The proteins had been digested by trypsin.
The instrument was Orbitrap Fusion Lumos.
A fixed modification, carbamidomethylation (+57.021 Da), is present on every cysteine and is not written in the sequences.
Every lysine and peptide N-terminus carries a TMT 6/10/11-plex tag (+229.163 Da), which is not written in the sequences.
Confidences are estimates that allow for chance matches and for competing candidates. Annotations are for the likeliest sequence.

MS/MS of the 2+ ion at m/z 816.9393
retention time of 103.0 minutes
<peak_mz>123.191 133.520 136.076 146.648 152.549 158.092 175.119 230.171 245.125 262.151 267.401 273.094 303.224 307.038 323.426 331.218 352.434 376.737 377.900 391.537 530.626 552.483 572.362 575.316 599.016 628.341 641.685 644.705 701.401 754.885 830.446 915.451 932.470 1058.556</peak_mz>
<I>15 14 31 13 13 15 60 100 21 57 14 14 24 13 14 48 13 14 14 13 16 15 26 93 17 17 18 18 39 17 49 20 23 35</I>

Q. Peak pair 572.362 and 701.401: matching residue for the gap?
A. The spacing comes out at 129.039. That corresponds to glutamate (E), residue mass 129.043.

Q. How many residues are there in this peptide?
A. Length: 12 residues.

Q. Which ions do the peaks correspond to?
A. y1-NH3 (158.092), y1 (175.119), intact tag (230.171), y2-NH3 (245.125), y2 (262.151), a1 (303.224), b1 (331.218), b3 (572.362), y5 (575.316), b4 (701.401), b5 (830.446), y8-NH3 (915.451), y8 (932.470), b7 (1058.556)

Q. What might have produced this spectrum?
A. TLQEEIDALESR - high, 99%